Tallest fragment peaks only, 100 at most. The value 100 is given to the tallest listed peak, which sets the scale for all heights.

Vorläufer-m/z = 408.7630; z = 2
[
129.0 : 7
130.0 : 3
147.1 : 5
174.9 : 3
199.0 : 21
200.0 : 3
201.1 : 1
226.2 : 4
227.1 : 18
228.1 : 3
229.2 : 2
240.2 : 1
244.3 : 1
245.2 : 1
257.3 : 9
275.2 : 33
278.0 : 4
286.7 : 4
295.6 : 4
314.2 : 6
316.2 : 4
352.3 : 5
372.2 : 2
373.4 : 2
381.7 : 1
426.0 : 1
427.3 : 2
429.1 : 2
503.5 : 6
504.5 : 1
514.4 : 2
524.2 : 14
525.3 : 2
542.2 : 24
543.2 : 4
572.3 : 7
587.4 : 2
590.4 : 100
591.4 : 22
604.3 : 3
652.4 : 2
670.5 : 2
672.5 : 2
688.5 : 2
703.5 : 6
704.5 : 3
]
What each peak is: y1 (147.1); y2 (275.2); y5 (590.4); y6 (703.5); y6(2+) (352.3); b2 (227.1); b3 (314.2); b4 (427.3); b5 (542.2); b6 (670.5); y1-18 (129.0); y2-18 (257.3); y5-18 (572.3); b5-18 (524.2); b5-18 M+1 (525.3); b5 M+1 (543.2); y5 M+1 (591.4); y6 M+1 (704.5)
ID: LLSLDKK, confident
Modified residues: none
Theoretical neutral mass: 815.5117 Da
Error: -0.3 ppm
Matched intensity: 75%
Bond coverage: 6 of 6
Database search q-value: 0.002
From protein: Ribosomal large subunit pseudouridine synthase B (rluB, P35159)
Protein's organism: Bacillus subtilis
Stretches of unproven order: none

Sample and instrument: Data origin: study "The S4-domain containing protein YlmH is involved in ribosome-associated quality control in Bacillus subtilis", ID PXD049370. Species: Bacillus subtilis subsp. subtilis str. 168. FLAG-tagged protein pulled down with anti-FLAG M2 beads from LB-grown cells, SDS-PAGE, in-gel trypsin digestion, C18 cleanup; Easy-nLC 1200, 50 cm C18 column, 60 min gradient, Q Exactive Plus, HCD, label-free. Recorded for this sample: strain: 168; material: cells; medium: LB; extract: anti-FLAG affinity pull-down, in-gel tryptic digest. Digestion protease: trypsin. Instrument | Q Exactive Plus. Fragments were measured at unit resolution, so match them within 0.5 m/z.